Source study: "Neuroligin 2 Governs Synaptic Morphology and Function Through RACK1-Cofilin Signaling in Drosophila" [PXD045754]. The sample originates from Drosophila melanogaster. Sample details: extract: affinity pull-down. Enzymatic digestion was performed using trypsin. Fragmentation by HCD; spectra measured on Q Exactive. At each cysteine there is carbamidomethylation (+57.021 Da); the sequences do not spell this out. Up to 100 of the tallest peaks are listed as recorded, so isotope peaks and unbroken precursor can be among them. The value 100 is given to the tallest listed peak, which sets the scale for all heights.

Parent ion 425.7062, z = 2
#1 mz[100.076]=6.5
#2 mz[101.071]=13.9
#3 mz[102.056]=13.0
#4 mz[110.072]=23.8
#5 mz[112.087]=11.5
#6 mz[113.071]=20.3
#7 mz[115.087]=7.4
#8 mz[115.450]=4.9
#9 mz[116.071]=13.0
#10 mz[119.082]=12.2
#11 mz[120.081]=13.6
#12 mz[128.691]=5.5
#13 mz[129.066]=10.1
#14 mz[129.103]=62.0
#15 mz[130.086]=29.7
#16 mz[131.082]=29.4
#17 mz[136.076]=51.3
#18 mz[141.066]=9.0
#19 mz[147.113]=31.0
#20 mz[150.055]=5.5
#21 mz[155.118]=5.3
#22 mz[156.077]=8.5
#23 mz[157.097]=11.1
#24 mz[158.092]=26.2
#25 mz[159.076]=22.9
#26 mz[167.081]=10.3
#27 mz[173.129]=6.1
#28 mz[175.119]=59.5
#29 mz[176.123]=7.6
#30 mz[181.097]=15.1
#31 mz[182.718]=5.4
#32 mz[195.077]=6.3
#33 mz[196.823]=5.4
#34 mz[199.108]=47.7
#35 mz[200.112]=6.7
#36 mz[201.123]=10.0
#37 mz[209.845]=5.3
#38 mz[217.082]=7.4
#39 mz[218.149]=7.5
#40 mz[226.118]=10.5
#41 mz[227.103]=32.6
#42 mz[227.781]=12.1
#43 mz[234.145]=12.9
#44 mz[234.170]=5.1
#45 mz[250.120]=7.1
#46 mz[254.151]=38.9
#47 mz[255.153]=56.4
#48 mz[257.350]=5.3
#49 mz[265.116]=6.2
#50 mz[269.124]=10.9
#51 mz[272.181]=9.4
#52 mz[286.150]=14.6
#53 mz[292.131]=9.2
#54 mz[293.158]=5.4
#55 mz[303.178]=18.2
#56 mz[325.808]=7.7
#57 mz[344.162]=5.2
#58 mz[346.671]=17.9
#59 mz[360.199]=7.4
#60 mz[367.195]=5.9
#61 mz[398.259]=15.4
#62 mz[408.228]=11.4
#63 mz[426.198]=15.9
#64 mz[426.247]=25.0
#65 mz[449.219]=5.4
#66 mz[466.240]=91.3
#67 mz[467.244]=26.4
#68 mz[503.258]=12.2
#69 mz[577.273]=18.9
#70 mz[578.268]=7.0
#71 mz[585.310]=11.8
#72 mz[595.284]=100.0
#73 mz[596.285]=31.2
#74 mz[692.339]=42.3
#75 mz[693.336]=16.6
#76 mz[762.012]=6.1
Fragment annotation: 595.284 y(4); 466.240 y(3); 175.119 y(1); 136.076 imm Y; 199.108 internal PE-CO; 692.339 y(5); 227.103 internal PE; 596.285 y(4) iso1; 131.082 a(2); 467.244 y(3) iso1; 158.092 y(1)-NH3; 159.076 b(2); 577.273 y(4)-H2O; 303.178 y(2); 346.671 y(5)^2; 286.150 y(2)-NH3; 101.071 imm Q; 102.056 imm E; 112.087 imm R-NH3; 292.131 internal YQ; 141.066 b(2)-H2O; 176.123 y(1) iso1; 200.112 internal PE-CO iso1; 449.219 y(3)-NH3
Best hit: ASPEYQR (confident)
Molecular formula: C36H55N11O13; Mass error: -0.3 ppm; Matched intensity: 51%; Bond coverage: 5 of 6; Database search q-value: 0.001; Neutral mass: 849.398 Da; Order not shown by the fragments: A1-S2